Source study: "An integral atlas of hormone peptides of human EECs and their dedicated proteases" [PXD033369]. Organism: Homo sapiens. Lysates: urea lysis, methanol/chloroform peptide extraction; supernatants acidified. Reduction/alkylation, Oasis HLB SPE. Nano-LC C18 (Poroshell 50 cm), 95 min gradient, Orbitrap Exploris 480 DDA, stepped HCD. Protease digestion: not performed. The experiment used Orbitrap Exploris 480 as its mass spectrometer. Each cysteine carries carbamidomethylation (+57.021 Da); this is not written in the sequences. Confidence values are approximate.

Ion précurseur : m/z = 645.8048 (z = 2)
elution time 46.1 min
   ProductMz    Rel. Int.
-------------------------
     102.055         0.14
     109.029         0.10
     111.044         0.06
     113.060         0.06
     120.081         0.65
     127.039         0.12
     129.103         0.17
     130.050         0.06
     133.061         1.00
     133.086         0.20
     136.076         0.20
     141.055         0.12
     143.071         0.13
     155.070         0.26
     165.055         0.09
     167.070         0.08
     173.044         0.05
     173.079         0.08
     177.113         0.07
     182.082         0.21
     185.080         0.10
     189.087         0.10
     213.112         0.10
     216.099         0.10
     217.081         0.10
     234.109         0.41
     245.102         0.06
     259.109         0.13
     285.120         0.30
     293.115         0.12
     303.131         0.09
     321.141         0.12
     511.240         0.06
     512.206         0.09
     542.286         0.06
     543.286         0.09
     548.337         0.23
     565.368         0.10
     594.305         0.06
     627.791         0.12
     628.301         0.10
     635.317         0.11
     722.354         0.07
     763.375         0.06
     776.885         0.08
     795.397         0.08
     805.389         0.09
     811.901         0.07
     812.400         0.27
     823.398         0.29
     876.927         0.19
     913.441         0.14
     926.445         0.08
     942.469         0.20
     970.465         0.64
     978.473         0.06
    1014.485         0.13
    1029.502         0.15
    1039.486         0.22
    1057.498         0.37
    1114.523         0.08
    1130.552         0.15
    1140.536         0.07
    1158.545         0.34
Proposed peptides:
1. (+42.01)-SFTTRSTFSTN - high
Formula: C55H83N15O21 | Matched intensity: 57% | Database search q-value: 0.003 | Protein match: Keratin, type I cytoskeletal 18 (KRT18, P05783) | Protein's organism: Homo sapiens | Observed mass: 1289.595 Da
Fragment assignments:
- y1, 133.061
- y2, 234.109
- y3, 321.141
- y8, 913.441
- y9, 1014.485
- b1, 130.050
- b5, 635.317
- b6, 722.354
- b7, 823.398
- b8, 970.465
- b9, 1057.498
- b10, 1158.545
- y2-H2O, 216.099
- y2-NH3, 217.081
- y3-H2O, 303.131
- b2-H2O, 259.109
- b7-H2O, 805.389
- b9-H2O, 1039.486
- b10-H2O, 1140.536
- a1, 102.055
- a7, 795.397
- a8, 942.469
- a9, 1029.502
- a10, 1130.552
- internal ST, 189.087
- F immonium, 120.081